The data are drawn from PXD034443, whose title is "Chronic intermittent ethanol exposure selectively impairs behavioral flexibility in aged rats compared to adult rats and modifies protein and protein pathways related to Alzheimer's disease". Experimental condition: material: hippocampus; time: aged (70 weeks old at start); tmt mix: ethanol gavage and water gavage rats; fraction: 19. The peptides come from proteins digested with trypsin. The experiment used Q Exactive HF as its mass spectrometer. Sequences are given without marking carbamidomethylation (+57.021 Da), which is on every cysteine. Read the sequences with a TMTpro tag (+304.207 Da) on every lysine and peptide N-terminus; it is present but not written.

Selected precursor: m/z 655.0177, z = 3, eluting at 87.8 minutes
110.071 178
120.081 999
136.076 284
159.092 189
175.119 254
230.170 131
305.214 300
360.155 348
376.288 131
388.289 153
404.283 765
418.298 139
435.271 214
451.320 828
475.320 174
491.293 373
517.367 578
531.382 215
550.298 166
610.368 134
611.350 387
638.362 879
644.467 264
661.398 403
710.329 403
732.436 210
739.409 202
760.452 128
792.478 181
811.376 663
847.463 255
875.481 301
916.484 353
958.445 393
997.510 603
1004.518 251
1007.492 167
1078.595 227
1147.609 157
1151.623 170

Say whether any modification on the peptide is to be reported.
No, there is none to report.

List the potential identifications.
WFPFDVQQCK - 0.99

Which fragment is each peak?
y1 (451.320), y2 (611.350), y3 (739.409), b1 (491.293), b2 (638.362), b5 (997.510), a2 (610.368), int(PFD) (360.155), immonium F (120.081), immonium W (159.092), tag ion (305.214)
Another precursor seems to contribute: VLQDDEFTCDLFR/3 at m/z 654.66, with y1 (175.119), y3 (435.271), b2 (517.367), y4 (550.298), y5 (710.329), b4 (760.452), y6 (811.376), b5 (875.481), y7 (958.445), b6 (1004.518)